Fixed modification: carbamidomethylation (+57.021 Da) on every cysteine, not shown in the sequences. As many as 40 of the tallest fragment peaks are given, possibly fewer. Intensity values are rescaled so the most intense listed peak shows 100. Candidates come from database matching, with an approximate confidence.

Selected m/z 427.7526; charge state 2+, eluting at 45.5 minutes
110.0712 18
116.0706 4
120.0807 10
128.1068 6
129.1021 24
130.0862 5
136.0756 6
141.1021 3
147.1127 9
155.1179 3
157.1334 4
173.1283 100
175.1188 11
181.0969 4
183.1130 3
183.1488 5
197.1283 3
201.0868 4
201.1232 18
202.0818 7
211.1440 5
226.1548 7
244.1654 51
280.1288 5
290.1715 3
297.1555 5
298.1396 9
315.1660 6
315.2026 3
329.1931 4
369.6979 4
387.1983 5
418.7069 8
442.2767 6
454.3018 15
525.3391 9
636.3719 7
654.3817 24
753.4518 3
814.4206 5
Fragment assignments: [(147.1127, "y1 +K"), (244.1654, "y2 +P"), (454.3018, "y4 +PL"), (525.3391, "y5 +A"), (654.3817, "y6 +E"), (753.4518, "y7 +V"), (201.1232, "b2 +TV"), (129.1021, "y1-18"), (130.0862, "y1-17"), (226.1548, "y2-18"), (636.3719, "y6-18"), (183.1130, "b2-18"), (173.1283, "a2"), (183.1488, "internal-PL-28"), (201.0868, "internal-EA"), (211.1440, "internal-PL"), (280.1288, "internal-EAP-18"), (298.1396, "internal-EAP")]
Candidates, best first:
1. TVEAPLPK (prob. 0.99)
Formula: C39H67N9O12
Mass error: -0.3 ppm
Share of listed intensity explained: 70%
Backbone bonds with an ion: 6 of 7
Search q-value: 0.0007
Source protein: Heat shock protein beta-1 (HSPB1, Q3T149)
Species: Bos taurus
Neutral mass: 853.491 Da
Order taken from the database: P5-L6

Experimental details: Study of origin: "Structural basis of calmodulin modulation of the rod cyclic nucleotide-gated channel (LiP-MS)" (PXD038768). Derived from Bos taurus. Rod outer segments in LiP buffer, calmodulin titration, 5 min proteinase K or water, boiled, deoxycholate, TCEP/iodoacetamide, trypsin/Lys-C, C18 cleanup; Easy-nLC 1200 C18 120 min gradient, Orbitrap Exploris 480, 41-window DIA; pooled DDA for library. Sample details: material: rod outer segment membranes. Digested with trypsin. Acquisition details: instrument Orbitrap Exploris 480, fragmentation HCD.